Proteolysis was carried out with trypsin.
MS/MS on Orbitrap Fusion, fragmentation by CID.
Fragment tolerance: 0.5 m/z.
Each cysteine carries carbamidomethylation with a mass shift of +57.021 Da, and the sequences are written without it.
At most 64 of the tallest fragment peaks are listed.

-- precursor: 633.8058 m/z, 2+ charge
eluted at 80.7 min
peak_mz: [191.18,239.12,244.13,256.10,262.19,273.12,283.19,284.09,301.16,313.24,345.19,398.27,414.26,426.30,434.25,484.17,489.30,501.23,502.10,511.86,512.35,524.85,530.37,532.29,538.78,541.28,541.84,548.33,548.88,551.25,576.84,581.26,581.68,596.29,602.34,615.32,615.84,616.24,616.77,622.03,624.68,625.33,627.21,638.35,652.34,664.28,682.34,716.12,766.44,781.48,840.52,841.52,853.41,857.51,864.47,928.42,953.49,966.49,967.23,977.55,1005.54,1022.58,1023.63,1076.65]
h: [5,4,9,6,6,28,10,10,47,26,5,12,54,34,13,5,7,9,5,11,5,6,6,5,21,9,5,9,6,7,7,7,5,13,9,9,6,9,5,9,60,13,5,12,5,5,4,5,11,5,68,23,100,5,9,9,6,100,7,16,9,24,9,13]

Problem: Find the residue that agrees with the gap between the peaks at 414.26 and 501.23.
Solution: Observed difference: 86.97. Matching residue: serine (S). Residue mass: 87.03.

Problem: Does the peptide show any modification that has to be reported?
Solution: No, nothing to report.

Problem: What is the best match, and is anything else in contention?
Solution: NWISQGFTADK - 99%

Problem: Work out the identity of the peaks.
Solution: 244.13 -> y2-H2O | 262.19 -> y2 | 273.12 -> a2 | 283.19 -> b2-H2O | 301.16 -> b2 | 414.26 -> b3 | 434.25 -> y4 | 484.17 -> b4-NH3 | 501.23 -> b4 | 576.84 -> y10++ | 581.26 -> y5 | 624.68 -> p-H2O++ | 638.35 -> y6 | 766.44 -> y7 | 853.41 -> y8 | 966.49 -> y9 | 977.55 -> a9 | 1005.54 -> b9

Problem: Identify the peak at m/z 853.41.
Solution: m/z 853.41 is y8: the last 8 residues (SQGFTADK), charge 1+.